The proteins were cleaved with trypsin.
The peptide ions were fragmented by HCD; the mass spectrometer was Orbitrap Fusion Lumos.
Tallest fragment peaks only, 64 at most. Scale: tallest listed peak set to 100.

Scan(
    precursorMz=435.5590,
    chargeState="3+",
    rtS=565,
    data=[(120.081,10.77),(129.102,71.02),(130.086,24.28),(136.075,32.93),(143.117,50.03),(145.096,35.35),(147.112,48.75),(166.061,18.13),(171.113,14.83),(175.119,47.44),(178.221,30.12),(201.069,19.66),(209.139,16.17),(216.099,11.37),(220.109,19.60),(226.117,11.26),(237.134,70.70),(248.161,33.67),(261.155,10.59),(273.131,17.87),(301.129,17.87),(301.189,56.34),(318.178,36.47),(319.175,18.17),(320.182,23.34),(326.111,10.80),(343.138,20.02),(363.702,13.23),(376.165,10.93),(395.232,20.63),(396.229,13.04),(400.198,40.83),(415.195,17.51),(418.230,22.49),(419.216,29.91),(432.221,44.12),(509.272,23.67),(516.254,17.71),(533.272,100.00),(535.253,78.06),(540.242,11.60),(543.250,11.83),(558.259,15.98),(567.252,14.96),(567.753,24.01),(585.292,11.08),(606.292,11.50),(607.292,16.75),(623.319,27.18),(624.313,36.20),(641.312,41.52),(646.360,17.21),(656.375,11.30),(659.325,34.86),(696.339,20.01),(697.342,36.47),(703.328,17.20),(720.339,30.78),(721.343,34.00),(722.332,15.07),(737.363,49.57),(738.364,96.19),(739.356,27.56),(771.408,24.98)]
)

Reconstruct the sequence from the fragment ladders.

Precursor m/z 435.5590 at 3+ works out to 1303.655 Da neutral mass.

y series, C-terminal residue first, counted from water plus a proton (19.018):
y1 147.112: +128.094 = K
y2 261.155: +114.043 = N
y3 318.178: +57.023 = G
y4 432.221: +114.043 = N
y5 533.272: +101.051 = T
y6 646.360: +113.088 = L/I
Gap from the last y ion to MH+: 658.30 = unidentified residues

b series, read from the N-terminus, beginning at a proton (1.007):
b2 237.134: +236.127 = a gap that could be H + V
b3 400.198: +163.064 = Y
b5 558.259: +158.061 = a gap that could be A + S, or G + T
b6 659.325: +101.066 = T

Together the steps give {236.127}Y{158.061}TLTNGNK, with each open stretch written as its mass. Read L as L or I.

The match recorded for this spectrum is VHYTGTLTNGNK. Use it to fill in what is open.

The gap of 236.127 is VH, calculated 236.127.
The gap of 158.061 is TG, calculated 158.069.
Its calculated mass is 1303.652 Da, and the precursor gives 1303.655.

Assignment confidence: confident, 99%
Matched peaks:
y5 533.272
y1-18 129.102
b2 237.134
y1 147.112
y4 432.221
b6-18 641.312
b3 400.198
y3 318.178
b6 659.325
imm(Y) 136.075
y1-17 130.086
y4-17 415.195
y6 646.360
a2 209.139
b5 558.259
y2 261.155